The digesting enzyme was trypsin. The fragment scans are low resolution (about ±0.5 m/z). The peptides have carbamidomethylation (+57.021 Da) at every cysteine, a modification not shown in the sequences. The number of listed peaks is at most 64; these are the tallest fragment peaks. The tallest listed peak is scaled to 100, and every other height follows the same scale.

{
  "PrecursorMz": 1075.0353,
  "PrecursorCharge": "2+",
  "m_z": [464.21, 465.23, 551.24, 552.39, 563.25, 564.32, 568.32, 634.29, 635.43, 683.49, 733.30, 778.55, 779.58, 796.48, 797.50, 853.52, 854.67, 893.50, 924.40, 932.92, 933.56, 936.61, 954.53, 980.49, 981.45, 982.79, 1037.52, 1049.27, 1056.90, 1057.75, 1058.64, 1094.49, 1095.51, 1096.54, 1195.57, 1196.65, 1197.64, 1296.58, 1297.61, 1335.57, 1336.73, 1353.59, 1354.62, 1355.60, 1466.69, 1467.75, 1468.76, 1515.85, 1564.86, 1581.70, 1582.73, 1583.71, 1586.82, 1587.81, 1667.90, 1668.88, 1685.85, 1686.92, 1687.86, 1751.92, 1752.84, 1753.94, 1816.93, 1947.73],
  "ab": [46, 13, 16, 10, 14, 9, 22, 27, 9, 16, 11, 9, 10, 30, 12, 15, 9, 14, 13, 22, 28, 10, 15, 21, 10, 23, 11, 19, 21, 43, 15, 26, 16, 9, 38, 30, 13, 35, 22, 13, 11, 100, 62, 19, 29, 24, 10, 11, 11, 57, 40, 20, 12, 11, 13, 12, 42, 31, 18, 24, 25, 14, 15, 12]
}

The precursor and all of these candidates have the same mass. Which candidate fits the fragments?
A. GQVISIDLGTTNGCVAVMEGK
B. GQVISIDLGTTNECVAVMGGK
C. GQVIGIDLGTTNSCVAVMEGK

Candidate C. Looking at matched b and y ions, we get 12 for A, 5 for B and 24 for C.

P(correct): 99%
Fragment ions: y4 (464.21); y5 (563.25); y6 (634.29); y7 (733.30); y8 (893.50); y9 (980.49); y10 (1094.49); y11 (1195.57); y12 (1296.58); y13 (1353.59); y14 (1466.69); y15 (1581.70); y17 (1751.92); y18^2 (932.92); b6 (568.32); b7 (683.49); b8 (796.48); b9 (853.52); b10 (954.53); b15 (1515.85); b16 (1586.82); b17 (1685.85); b18 (1816.93); y13-18 (1335.57); b6-17 (551.24); b8-18 (778.55); b10-18 (936.61); b11-18 (1037.52); b17-18 (1667.90); y4+i (465.23); y6+i (635.43); b8+i (797.50); b9+i (854.67); y9+i (981.45); y10+i (1095.51); y11+i (1196.65); y12+i (1297.61); y13-18+i (1336.73); y13+i (1354.62); y14+i (1467.75); y15+i (1582.73); b16+i (1587.81); b17-18+i (1668.88); b17+i (1686.92); y17+i (1752.84)